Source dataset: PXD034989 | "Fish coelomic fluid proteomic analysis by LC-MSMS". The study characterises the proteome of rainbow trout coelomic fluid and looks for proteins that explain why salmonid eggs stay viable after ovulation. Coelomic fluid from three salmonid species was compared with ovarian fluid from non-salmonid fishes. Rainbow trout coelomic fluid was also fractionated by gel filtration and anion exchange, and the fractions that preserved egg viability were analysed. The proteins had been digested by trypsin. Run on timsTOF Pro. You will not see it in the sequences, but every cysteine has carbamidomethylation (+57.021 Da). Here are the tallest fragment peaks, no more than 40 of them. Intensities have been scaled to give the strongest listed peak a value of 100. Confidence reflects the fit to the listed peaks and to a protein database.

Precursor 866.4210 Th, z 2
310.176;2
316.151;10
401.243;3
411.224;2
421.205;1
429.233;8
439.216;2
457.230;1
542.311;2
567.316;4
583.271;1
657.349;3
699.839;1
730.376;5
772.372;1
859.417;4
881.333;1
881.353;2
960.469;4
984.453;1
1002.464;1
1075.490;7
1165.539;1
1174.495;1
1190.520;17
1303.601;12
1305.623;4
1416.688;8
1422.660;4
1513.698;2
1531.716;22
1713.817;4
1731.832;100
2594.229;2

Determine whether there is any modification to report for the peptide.
Negative.

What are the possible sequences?
SIDLLDDTEYKEYK - 0.99

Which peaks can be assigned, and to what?
y2 at 310.176 | b3 at 316.151 | b4-H2O at 411.224 | y3-H2O at 421.205 | b4 at 429.233 | y3 at 439.216 | internal-DLLD at 457.230 | b5 at 542.311 | y4 at 567.316 | b6 at 657.349 | y11-H2O^2 at 699.839 | y5 at 730.376 | b7 at 772.372 | y6 at 859.417 | y7 at 960.469 | b9-H2O at 984.453 | b9 at 1002.464 | y8 at 1075.490 | b10 at 1165.539 | y9 at 1190.520 | y10 at 1303.601 | y11 at 1416.688 | b12 at 1422.660 | y12-H2O at 1513.698 | y12 at 1531.716 | prec at 1731.832

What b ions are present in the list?
b3, b4, b5, b6, b7, b9, b10 and b12.

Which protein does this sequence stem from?
Apolipoprotein A-I-1 (O57523, Oncorhynchus mykiss), residues 50 to 63 (not unique: other genes encoding it, 6).

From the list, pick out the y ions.
y2, y3, y4, y5, y6, y7, y8, y9, y10, y11 and y12.

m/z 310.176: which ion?
The peak at m/z 310.176 is y2: the last 2 residues (YK), charge 1+.